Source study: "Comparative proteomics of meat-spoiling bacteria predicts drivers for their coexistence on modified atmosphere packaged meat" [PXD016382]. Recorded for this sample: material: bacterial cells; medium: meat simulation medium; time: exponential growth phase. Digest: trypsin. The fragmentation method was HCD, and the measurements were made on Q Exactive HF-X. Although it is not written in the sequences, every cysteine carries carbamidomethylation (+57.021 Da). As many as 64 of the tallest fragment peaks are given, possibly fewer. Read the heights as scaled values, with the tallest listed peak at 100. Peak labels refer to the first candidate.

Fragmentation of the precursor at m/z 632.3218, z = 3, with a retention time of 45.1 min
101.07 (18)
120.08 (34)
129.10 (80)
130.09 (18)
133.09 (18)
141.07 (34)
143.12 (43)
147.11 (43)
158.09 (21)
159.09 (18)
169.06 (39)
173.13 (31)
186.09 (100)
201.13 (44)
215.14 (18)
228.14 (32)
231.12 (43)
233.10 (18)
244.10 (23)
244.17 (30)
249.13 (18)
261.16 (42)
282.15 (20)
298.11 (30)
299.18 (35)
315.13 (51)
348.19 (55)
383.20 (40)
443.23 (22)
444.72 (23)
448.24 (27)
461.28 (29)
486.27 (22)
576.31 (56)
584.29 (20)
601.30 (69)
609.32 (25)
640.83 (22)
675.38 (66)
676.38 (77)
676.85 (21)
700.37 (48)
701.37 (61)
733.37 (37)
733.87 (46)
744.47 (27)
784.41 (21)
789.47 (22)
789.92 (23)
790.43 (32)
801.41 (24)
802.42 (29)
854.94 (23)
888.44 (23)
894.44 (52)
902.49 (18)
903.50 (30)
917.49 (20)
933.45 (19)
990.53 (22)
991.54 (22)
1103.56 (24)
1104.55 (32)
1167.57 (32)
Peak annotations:
mz,ion
147.11,y1
894.44,y8
231.12,b4^2+
888.44,b8
444.72,b8^2+
129.10,y1-H2O
130.09,y1-NH3
Candidates, best first: {"M(ox)KANELNALSTAEMVEK": "90%"}
Calculated monoisotopic mass: 1893.9176 Da; Backbone bonds with an ion: 4 of 16; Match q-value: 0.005; Protein: Large ribosomal subunit protein uL29 (rpmC, A0AAW9K7R5); Residues: 1-17; Protein's organism: Carnobacterium maltaromaticum; Measured neutral mass: 1893.944 Da; Order not shown by the fragments: M1-N4, E5-A8, S10-E16
Probably co-isolated: TRDIDVTTSNLVDISNK/3 at m/z 631.00, with y2 261.16, y3 348.19, y4 461.28, b4 486.27, y5 576.31, b5 601.30, y6 675.38, b6 700.37